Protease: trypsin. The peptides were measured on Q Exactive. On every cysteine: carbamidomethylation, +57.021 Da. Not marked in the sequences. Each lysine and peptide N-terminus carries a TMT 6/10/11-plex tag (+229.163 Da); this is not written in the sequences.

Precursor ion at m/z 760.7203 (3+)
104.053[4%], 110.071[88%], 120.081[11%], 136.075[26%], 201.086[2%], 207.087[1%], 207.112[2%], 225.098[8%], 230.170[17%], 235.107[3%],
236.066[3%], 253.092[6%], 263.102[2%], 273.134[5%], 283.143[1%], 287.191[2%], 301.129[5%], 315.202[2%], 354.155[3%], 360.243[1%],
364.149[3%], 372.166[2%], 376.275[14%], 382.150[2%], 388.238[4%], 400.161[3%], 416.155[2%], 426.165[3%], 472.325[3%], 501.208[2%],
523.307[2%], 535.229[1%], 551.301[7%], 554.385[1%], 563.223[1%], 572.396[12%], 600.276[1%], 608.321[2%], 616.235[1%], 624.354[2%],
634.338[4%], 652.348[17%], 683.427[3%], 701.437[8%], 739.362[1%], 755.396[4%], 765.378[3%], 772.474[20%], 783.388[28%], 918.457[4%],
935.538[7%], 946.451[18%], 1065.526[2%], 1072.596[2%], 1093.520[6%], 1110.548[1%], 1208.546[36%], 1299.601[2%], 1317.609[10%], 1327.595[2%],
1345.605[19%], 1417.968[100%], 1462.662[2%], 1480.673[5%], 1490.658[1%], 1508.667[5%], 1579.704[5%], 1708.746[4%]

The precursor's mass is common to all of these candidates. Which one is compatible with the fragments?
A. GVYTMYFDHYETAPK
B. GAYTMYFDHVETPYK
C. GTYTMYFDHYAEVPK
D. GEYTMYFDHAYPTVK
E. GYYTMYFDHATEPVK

C: GTYTMYFDHYAEVPK. A count of matched b and y ions gives 2 for A, 2 for B, 18 for C, 2 for D and 6 for E.

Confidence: secure
Ion assignments: M immonium (104.053); H immonium (110.071); F immonium (120.081); Y immonium (136.075); internal AE (201.086); internal YA-CO (207.112); internal DH-CO (225.098); cleaved tag (230.170); internal YA (235.107); internal DH (253.092); internal FD (263.102); internal HY-CO (273.134); b1 (287.191); internal HY (301.129); a2 (360.243); internal YAE (364.149); internal HYA (372.166); y1 (376.275); b2 (388.238); internal FDH (400.161); internal DHY (416.155); internal YFD (426.165); internal HYAE (501.208); a3 (523.307); b3 (551.301); y3-H2O (554.385); internal YFDH (563.223); y3 (572.396); a4 (624.354); b4-H2O (634.338); b4 (652.348); y4-H2O (683.427); y4 (701.437); a5 (755.396); b5-H2O (765.378); y5 (772.474); b5 (783.388); a6 (918.457); y6 (935.538); b6 (946.451); a7 (1065.526); y7 (1072.596); b7 (1093.520); b8 (1208.546); a9 (1317.609); b9-H2O (1327.595); b9 (1345.605); a10 (1480.673); b10-H2O (1490.658); b10 (1508.667); b11 (1579.704); b12 (1708.746)